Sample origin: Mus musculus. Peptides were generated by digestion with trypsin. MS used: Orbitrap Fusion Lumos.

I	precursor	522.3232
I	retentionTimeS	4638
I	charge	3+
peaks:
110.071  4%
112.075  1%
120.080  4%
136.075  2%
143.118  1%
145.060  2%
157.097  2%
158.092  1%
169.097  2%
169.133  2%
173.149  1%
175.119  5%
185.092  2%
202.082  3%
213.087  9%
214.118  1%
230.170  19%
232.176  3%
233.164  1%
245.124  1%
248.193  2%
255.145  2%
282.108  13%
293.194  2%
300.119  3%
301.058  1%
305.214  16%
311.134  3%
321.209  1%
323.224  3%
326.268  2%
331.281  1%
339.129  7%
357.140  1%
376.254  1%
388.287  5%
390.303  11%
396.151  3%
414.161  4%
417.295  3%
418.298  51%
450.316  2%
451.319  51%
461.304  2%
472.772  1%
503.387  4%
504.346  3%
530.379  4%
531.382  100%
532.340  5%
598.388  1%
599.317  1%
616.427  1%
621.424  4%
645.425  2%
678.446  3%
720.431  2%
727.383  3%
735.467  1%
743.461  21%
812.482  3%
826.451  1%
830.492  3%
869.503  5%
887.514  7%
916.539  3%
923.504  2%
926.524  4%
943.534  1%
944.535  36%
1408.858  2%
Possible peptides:
  (+304.21)-ILPDSGGVAK(+304.21)	near certain, 99%
PTMs: a TMTpro tag on the N-terminus and a TMTpro tag on K10
Monoisotopic mass: 1563.9481 Da
Bonds covered: 7 of 9
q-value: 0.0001
Protein match: CCR4-NOT transcription complex subunit 1 (Cnot1, Q6ZQ08)
Location: 239-248
Species: Mus musculus
Peak labels: 145.060 internal SG, 157.097 internal GV, 185.092 internal PD-CO, 202.082 internal SGG, 213.087 internal PD, 214.118 internal GGV, 282.108 internal PDS-H2O, 300.119 internal PDS, 305.214 tag ion, 357.140 internal PDSG, 390.303 a1, 414.161 internal PDSGG, 418.298 b1, 451.319 y1, 503.387 a2, 504.346 y2-H2O, 531.382 b2, 621.424 y3, 678.446 y4, 735.467 y5, 743.461 b4, 812.482 b5-H2O, 830.492 b5, 869.503 b6-H2O, 887.514 b6, 916.539 a7, 926.524 b7-H2O, 944.535 b7